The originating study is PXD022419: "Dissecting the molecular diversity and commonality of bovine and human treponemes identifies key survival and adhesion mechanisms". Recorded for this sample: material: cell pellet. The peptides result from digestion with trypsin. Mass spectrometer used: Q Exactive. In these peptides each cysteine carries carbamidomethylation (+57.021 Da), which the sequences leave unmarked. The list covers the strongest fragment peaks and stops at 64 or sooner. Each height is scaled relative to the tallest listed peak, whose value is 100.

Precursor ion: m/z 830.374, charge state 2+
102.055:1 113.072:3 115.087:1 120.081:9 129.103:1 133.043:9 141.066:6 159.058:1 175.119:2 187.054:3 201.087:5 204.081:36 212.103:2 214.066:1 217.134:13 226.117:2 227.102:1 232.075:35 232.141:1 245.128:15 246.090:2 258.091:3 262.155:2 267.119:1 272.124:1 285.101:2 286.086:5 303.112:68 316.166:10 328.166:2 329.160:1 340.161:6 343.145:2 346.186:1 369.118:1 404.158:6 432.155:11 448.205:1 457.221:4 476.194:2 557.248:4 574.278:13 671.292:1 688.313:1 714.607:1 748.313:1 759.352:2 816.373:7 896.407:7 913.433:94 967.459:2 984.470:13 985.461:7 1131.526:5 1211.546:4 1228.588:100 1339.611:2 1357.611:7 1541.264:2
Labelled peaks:
175.119,y1 +R
232.141,y2 +G
346.186,y3 +N
574.278,y5 +PM
688.313,y6 +N
759.352,y7 +A
816.373,y8 +G
913.433,y9 +P
457.221,y9++
984.470,y10 +A
1131.526,y11 +F
1228.588,y12 +P
232.075,b2 +CA
303.112,b3 +A
432.155,b4 +E
329.160,y3-NH3
557.248,y5-NH3
671.292,y6-NH3
896.407,y9-NH3
1211.546,y12-NH3
1339.611,y13-H2O
214.066,b2-H2O
285.101,b3-H2O
133.043,a1
204.081,a2
404.158,a4
201.087,int AE
212.103,int NP
217.134,int PF-CO
226.117,int APG
227.102,int EP
245.128,int PF
246.090,int MN
272.124,int AAE
316.166,int PFA
340.161,int PGAN
343.145,int NPM
102.055,immonium E
120.081,immonium F
Peptide call: CAAEPFAPGANPMNGR
Confidence in the match: very high
Competing matches: -
Explained intensity: 91%
Bond coverage: 13 of 15
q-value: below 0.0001
Source protein: Formate acetyltransferase (pflB, A0AAE6IX37)
Protein positions: 615-630
Measured neutral mass: 1658.733 Da
Order not fixed by the main ion series: C1-A2, P12-M13